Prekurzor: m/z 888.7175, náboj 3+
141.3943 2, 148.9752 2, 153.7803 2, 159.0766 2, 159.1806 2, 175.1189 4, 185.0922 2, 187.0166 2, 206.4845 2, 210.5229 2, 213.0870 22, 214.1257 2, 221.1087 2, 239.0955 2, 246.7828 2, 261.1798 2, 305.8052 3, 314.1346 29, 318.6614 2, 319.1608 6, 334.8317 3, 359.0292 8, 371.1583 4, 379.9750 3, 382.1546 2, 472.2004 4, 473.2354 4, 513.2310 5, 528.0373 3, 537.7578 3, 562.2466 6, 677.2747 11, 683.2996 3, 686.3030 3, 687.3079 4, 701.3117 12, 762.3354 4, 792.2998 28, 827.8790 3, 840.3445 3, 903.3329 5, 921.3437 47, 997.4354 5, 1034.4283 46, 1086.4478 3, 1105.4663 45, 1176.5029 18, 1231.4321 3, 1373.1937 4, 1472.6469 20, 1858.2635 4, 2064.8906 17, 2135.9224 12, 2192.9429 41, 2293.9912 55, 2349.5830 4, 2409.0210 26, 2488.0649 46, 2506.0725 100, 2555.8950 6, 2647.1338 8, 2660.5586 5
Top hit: GTPDTGAASEEKGDTAAALEDDNEGDK, very strong
Modifications: none; Theoretical neutral mass: 2663.1318 Da; Error: -0.4 ppm; Matched intensity: 80%; Organism: Mus musculus; Neutral mass: 2663.131 Da; Order not shown by the fragments: G1-T2, S9-A16, N23-E24, G25-K27
Peak identities:
141.3943 2 (none), 148.9752 2 (none), 153.7803 2 (none), 159.0766 2 (b2), 159.1806 2 (none), 175.1189 4 (none), 185.0922 2 (internal PD-CO), 187.0166 2 (none), 206.4845 2 (none), 210.5229 2 (none), 213.0870 22 (internal PD), 214.1257 2 (none), 221.1087 2 (none), 239.0955 2 (none), 246.7828 2 (none), 261.1798 2 (none), 305.8052 3 (none), 314.1346 29 (internal TPD), 318.6614 2 (none), 319.1608 6 (y3), 334.8317 3 (none), 359.0292 8 (none), 371.1583 4 (b4), 379.9750 3 (none), 382.1546 2 (none), 472.2004 4 (b5), 473.2354 4 (none), 513.2310 5 (internal PDTGAA), 528.0373 3 (none), 537.7578 3 (none), 562.2466 6 (y5), 677.2747 11 (y6), 683.2996 3 (none), 686.3030 3 (none), 687.3079 4 (none), 701.3117 12 (none), 762.3354 4 (none), 792.2998 28 (y7), 827.8790 3 (none), 840.3445 3 (none), 903.3329 5 (y8-H2O), 921.3437 47 (y8), 997.4354 5 (y19^2), 1034.4283 46 (y9), 1086.4478 3 (none), 1105.4663 45 (y10), 1176.5029 18 (y11), 1231.4321 3 (none), 1373.1937 4 (none), 1472.6469 20 (none), 1858.2635 4 (none), 2064.8906 17 (y20), 2135.9224 12 (y21), 2192.9429 41 (y22), 2293.9912 55 (y23), 2349.5830 4 (none), 2409.0210 26 (y24), 2488.0649 46 (y25-H2O), 2506.0725 100 (y25), 2555.8950 6 (none), 2647.1338 8 (none), 2660.5586 5 (none)

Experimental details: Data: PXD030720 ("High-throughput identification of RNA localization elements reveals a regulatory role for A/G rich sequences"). The sample is from Mus musculus. Recorded for this sample: material: RNA pull-down eluate from differentiated neuronal cell lysate; extract: desthiobiotinylated RNA affinity purification. The digesting enzyme was trypsin. What were the spectra measured on? Q Exactive HF. Fragment peaks have been charge-reduced to 1+ wherever their charge could be determined.